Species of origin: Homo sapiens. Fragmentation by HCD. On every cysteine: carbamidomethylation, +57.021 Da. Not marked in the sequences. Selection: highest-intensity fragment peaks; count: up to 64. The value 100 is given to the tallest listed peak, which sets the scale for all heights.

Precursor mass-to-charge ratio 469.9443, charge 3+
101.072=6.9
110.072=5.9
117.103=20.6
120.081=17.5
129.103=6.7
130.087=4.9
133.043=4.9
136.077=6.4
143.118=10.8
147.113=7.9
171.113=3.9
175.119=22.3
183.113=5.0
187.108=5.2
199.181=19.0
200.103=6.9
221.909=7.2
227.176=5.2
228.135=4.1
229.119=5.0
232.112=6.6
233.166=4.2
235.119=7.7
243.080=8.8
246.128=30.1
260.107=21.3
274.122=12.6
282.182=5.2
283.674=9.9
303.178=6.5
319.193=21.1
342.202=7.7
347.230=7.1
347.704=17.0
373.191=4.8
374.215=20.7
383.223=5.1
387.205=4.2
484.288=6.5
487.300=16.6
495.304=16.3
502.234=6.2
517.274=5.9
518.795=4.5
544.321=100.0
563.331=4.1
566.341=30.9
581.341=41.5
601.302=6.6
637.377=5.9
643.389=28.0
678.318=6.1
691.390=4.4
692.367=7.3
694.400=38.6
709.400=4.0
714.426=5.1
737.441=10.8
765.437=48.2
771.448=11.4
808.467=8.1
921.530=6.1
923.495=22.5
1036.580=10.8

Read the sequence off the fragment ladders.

The neutral mass of the precursor (m/z 469.9443, 3+) is 1406.811 Da.

y series (read from the C-terminus; start 19.018, water plus a proton):
y1 175.119: +156.101 = R
y2 303.178: +128.059 = Q
y3 374.215: +71.037 = A
y4 487.300: +113.085 = L/I
y5 544.321: +57.021 = G
y6 643.389: +99.068 = V
y7 714.426: +71.037 = A
y8 771.448: +57.022 = G
Remaining mass between the last y ion and MH+: 636.37 = a gap, not read here

The b series is read from the N-terminus and starts from a proton (1.007):
b(n) 495.304: +494.297 = a gap, not read here
b(n) 566.341: +71.037 = A
b(n) 637.377: +71.036 = A
b(n) 694.400: +57.023 = G
b(n) 765.437: +71.037 = A
b(n) 921.530: +156.093 = tentatively R, or G + V, order unknown

Reading, N- to C-terminus: <494.297>AAGAVGLAQR (unresolved stretches are given as masses). L is written for L/I.

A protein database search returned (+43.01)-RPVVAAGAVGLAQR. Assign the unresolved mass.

The gap of 494.297 is (+43.01)-RPVV, calculated 494.297.
Whole peptide: calculated 1406.811 Da, measured 1406.811.

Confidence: secure
What each peak is: y1 175.119; y2 303.178; y3 374.215; y4 487.300; y5 544.321; y6 643.389; y7 714.426; y8 771.448; b4 495.304; b5 566.341; b5^2 283.674; b6 637.377; b6^2 319.193; b7 694.400; b7^2 347.704; b8 765.437; b8^2 383.223; b10 921.530; a8 737.441; internal VA-CO 143.118; internal VA 171.113; internal AQ 200.103; internal GAV 228.135; immonium Q 101.072